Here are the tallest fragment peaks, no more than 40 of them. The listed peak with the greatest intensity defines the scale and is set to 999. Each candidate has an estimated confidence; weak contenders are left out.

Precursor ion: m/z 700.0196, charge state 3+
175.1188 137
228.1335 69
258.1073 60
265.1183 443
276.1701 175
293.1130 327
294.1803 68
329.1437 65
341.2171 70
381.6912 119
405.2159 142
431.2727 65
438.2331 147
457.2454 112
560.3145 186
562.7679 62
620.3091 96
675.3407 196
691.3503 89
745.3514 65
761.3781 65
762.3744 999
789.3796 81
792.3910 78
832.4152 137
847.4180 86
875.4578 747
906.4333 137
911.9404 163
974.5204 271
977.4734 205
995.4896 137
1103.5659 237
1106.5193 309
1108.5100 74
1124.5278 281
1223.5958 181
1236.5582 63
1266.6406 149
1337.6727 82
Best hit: FKEVQEAYEVLSDEQKR
Estimated confidence: 99%
Close rivals: n/a
Mods: none
Elemental formula: C92H144N24O32
Calculated mass: 2097.0378 Da
Error: -0.4 ppm
Explained intensity: 89%
Backbone bonds with an ion: 12 of 16
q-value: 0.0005
Residues the ladder does not order: F1-K2, V4-E6, Q15-K16
Fragment matches:
175.1188	y1
228.1335	internal VQ
258.1073	internal QE
265.1183	internal YE-CO
276.1701	b2
293.1130	internal YE
329.1437	internal QEA
381.6912	y6++
405.2159	b3
431.2727	y3
438.2331	y7++
560.3145	y4
562.7679	b9++
675.3407	y5
745.3514	y6-NH3
761.3781	b6
762.3744	y6
789.3796	y13-NH3++
832.4152	b7
847.4180	y14++
875.4578	y7
911.9404	y15++
974.5204	y8
977.4734	b8-H2O
995.4896	b8
1103.5659	y9
1106.5193	b9-H2O
1124.5278	b9
1223.5958	b10
1266.6406	y10
1337.6727	y11

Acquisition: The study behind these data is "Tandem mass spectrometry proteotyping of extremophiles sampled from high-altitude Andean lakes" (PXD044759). Cells grown in liquid culture; proteins loaded on SP3 beads, reduced, alkylated and trypsin-digested; peptides analysed by shotgun LC-MS/MS on a Q Exactive HF. The sample: organism: unclassified Chromatiaceae bacterium; strain: isolate SS13; material: cells. Protease for the digest: trypsin. Run on Q Exactive HF.